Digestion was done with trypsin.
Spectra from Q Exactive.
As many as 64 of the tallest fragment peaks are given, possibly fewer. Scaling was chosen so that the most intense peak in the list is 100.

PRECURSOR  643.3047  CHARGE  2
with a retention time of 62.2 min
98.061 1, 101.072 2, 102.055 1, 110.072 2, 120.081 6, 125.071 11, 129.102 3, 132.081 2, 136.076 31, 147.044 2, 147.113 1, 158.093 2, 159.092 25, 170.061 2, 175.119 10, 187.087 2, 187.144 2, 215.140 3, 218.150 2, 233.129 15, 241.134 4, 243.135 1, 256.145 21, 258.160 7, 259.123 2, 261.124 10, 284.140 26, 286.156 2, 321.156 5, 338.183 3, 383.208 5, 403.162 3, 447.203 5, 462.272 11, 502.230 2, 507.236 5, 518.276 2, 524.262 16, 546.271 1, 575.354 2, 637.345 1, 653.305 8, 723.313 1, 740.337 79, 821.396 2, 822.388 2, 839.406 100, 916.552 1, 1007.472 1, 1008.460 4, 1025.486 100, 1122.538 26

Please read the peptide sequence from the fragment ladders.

Since the precursor at m/z 643.3047 has charge 2+, its neutral mass is 1284.595 Da.

Stepping through the y ions from the C-terminus, beginning from water plus a proton (19.018):
y1 175.119: +156.101 = R
y2 338.183: +163.064 = Y
y3 524.262: +186.079 = W
y4 653.305: +129.043 = E
y5 740.337: +87.032 = S
y6 839.406: +99.069 = V
y7 1025.486: +186.080 = W
y8 1122.538: +97.052 = P
Whole peptide (MH+) minus the last y ion: 163.06 = Y

b series from the N-terminal end, starting value H+ (1.007):
b2 261.124: +260.117 = perhaps L/I + M(+15.99), or P + Y (order unknown)
b3 447.203: +186.079 = W
b4 546.271: +99.068 = V

The matched sequence, YPWVSEWYR, has a theoretical mass of 1284.593 Da.

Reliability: 99%
What each peak is: y6 (839.406), y7 (1025.486), y5 (740.337), imm Y (136.076), int. PW (284.140), y8 (1122.538), imm W (159.092), int. PW-CO (256.145), y3 (524.262), a2 (233.129), b2 (261.124), y1 (175.119), y4 (653.305), int. WV-CO (258.160), b3 (447.203), int. PWV (383.208), y3-NH3 (507.236), y2-NH3 (321.156), y7-NH3 (1008.460), y2 (338.183), int. SEW (403.162), y6-H2O (821.396), y1-NH3 (158.093), int. WV (286.156), int. WVSE (502.230), a4 (518.276), imm E (102.055), y7-H2O (1007.472), y5-NH3 (723.313), b4 (546.271)